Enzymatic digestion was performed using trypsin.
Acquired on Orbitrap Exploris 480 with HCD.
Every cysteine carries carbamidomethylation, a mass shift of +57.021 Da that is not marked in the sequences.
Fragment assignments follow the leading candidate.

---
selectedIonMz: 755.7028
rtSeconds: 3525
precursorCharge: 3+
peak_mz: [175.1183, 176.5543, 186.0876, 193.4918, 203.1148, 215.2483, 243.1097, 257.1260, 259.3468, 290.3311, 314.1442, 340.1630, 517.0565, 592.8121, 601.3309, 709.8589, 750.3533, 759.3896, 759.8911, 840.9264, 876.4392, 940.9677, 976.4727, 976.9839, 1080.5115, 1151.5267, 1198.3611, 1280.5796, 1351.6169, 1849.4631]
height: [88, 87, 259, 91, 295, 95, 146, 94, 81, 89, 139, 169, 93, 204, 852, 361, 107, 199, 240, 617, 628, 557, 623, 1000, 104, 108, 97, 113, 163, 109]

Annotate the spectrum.
m/z 601.33: y5
m/z 876.44: y15++
m/z 976.47: y17++
m/z 840.93: y14++
m/z 940.97: y16++
m/z 709.86: y12++
m/z 186.09: b3
m/z 759.89: y13++ isotope
m/z 592.81: y10++
m/z 759.39: y13++
m/z 243.11: internal GGQ
m/z 314.14: b4
m/z 257.13: internal GQA
m/z 175.12: y1

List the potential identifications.
AGGQAEAYVYAPSRQDPSIER
How sure: firm

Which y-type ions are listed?
y1, y5, y10, y12, y13, y14, y15, y16 and y17.

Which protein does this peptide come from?
Polysaccharide lyase 14 domain-containing protein (BV898_19089, A0A9X6NI21, Hypsibius exemplaris), residues 169 to 189.